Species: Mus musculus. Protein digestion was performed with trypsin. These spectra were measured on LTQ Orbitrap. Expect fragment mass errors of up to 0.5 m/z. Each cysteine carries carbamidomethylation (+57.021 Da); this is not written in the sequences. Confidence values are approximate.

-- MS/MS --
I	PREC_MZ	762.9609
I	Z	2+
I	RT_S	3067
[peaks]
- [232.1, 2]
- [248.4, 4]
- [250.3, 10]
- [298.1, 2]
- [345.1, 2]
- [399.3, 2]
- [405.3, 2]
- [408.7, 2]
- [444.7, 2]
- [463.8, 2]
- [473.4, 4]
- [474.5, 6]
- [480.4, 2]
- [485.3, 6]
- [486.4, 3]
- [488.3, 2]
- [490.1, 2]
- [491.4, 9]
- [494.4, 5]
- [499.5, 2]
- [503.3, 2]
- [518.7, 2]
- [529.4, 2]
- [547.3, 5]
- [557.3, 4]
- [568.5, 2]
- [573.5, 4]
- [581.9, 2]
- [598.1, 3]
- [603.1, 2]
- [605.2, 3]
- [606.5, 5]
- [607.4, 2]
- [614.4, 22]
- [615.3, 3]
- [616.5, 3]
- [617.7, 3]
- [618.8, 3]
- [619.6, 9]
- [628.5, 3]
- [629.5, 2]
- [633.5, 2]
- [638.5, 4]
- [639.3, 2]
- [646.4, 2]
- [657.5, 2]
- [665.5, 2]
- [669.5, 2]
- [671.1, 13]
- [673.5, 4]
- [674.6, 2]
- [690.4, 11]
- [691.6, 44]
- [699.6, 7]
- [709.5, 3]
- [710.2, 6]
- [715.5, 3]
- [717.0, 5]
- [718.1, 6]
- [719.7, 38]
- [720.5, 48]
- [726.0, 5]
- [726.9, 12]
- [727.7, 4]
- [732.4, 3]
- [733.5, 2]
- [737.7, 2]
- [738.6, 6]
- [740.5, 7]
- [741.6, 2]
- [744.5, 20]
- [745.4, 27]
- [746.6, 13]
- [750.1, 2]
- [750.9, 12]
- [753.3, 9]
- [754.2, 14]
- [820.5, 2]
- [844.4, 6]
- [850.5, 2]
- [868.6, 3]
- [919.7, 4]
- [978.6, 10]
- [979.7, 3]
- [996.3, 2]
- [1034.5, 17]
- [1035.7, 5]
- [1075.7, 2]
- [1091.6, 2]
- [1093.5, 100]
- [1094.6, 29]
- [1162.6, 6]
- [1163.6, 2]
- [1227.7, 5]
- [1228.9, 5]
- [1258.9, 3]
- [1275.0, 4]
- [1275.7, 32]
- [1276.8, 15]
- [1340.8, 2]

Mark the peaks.
232.1 = y2-H2O, 250.3 = y2, 298.1 = b3, 473.4 = y4-H2O, 491.4 = y4, 606.5 = y5, 607.4 = y5 iso1, 614.4 = y10 2+, 657.5 = b6, 671.1 = y11 2+, 754.2 = precursor-H2O 2+, 820.5 = b7, 850.5 = y7-H2O, 868.6 = y7, 919.7 = b8, 978.6 = y8-H2O, 979.7 = y8-H2O iso1, 1034.5 = b9, 1035.7 = b9 iso1, 1093.5 = y9, 1094.6 = y9 iso1, 1162.6 = b10, 1163.6 = b10 iso1, 1227.7 = y10, 1275.7 = b11, 1276.8 = b11 iso1

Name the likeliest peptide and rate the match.
AIIK[Label:13C(6)]PQYVDQIPK[Label:13C(6)], probability 0.99

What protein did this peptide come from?
ATP-binding cassette sub-family E member 1 (Abce1, P61222), residues 166 to 178.